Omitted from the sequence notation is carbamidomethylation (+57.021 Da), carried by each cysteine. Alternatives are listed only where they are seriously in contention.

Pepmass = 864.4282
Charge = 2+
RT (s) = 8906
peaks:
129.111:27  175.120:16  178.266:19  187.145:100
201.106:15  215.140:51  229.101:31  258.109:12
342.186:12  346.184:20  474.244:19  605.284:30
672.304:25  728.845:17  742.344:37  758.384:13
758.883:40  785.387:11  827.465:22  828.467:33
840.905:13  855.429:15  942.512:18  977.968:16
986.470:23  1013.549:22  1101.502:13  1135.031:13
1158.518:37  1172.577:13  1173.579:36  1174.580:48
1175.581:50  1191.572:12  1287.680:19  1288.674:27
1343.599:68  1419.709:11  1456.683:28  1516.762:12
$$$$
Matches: {"DVPMICANPDLVVER": "toss-up, 60%"}
Measured neutral mass: 1726.842 Da
Fragment annotation:
  175.120 y1
  827.465 y7
  1172.577 y10
  855.429 parent-H2O^2

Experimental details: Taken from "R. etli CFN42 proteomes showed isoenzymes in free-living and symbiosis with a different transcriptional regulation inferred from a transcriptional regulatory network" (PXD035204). The specimen is from Rhizobium etli CFN 42. Recorded for this sample: strain: CFN42; material: free-living cells; setting: free-living culture; time: 6 h growth; medium: minimal medium with ammonium chloride and succinate. The digestion used trypsin. Spectra were recorded on LTQ using HCD fragmentation.